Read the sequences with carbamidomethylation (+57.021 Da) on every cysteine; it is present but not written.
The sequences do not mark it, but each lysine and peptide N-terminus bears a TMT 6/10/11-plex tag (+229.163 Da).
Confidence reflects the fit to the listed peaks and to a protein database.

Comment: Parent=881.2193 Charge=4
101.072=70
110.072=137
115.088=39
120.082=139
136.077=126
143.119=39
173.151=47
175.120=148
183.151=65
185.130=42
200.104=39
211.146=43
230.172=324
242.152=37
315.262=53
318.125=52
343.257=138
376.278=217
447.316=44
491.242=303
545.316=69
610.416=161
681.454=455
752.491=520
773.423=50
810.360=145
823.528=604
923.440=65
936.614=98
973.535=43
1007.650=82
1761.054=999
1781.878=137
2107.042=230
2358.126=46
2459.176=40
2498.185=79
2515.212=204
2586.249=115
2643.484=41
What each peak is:
101.072  imm. Q
120.082  imm. F
136.077  imm. Y
175.120  y1
183.151  int. PL-28
185.130  int. AL
200.104  int. AQ
211.146  int. PL
230.172  whole tag
242.152  int. QL
315.262  a1
318.125  y2-17
343.257  b1
491.242  y4
610.416  b4
681.454  b5
752.491  b6
810.360  y7
823.528  b7
923.440  y8
936.614  b8
1007.650  b9
1781.878  y15
2107.042  y18
2498.185  y22-17
2515.212  y22
2586.249  y23
Best match: LPLGAAALAGTSYPIDREFVAQQLGFDGVCR (probable)
Modified residues: only the fixed ones | Theoretical neutral mass: 3520.8340 Da | Precursor mass error: +4.0 ppm | Share of listed intensity explained: 71% | Bonds covered: 13 of 30 | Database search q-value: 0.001 | Organism: Cupriavidus necator | Order not fixed by the main ion series: P2-G4, G10-Y13, P14-D16, R17-Q23, G25-D27, G28-C30

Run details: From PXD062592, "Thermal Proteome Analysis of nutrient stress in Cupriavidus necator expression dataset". Sample from Cupriavidus necator H16. Experimental condition: strain: H16; material: cells. Cleaved with trypsin. Acquisition instrument: Q Exactive. Charge deconvolution was applied to those fragments whose charge was readable.